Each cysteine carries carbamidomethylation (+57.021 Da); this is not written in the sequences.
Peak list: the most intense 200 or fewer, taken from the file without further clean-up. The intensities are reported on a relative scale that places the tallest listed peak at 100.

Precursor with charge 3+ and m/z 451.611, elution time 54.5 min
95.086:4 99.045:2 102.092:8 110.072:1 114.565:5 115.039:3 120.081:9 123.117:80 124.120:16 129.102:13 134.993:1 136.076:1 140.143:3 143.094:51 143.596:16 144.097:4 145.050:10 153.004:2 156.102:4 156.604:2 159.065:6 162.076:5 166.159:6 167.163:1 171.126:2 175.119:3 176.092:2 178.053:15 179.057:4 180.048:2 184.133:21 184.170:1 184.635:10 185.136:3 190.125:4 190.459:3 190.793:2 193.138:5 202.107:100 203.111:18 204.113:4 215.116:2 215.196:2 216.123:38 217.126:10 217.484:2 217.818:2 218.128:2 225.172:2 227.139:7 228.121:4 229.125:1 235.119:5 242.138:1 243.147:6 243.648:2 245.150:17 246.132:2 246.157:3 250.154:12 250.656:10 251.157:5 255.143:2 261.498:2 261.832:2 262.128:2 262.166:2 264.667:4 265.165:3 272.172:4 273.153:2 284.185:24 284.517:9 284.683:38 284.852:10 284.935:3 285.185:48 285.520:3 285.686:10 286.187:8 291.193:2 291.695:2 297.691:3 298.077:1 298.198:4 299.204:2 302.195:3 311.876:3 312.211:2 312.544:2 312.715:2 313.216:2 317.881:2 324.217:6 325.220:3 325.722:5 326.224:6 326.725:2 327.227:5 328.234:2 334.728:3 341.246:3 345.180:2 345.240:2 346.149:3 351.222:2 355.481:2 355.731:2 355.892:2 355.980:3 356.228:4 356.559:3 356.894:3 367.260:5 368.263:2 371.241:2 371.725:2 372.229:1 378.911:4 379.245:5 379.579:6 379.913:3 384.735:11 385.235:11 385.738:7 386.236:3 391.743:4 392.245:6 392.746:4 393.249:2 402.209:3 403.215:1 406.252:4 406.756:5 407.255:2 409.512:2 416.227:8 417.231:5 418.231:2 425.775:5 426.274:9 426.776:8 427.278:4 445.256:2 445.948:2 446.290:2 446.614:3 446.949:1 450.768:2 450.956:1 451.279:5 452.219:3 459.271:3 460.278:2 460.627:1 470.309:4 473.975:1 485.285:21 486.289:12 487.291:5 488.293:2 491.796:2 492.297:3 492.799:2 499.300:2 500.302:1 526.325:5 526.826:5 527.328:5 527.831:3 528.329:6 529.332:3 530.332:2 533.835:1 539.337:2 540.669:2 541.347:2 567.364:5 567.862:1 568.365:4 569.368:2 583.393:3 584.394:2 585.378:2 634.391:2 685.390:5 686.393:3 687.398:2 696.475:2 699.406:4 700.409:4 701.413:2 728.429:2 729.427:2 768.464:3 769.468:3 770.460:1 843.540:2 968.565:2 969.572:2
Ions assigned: 175.119 y1, 272.172 y2, 371.241 y3, 470.309 y4, 583.393 y5, 696.475 y6, 843.540 y7, 539.337 y9²⁺, 491.796 b8²⁺, 255.143 y2-NH3, 110.072 Imm-H, 120.081 Imm-F, 584.394 y5 isotope
Sequences that fit: {"FKPHFLIVVPR": 0.90}
Modifications: none
Elemental formula: C68H105N17O12
Calculated monoisotopic mass: 1351.8129 Da
Bonds covered: 8 of 10
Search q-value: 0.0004
Source protein: Long chain acyl-CoA synthetase (LACS, D7FZ64)
Protein's organism: Ectocarpus siliculosus
Precursor neutral mass: 1351.811 Da

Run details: The sample was prepared from Ectocarpus siliculosus. Sample details: strain: Ec32; material: histones from isolated nuclei; extract: acid-extracted histones, SDS-PAGE gel band, protease digest. Protein cleavage by trypsin. Instrument: Q Exactive HF-X; fragmentation: HCD.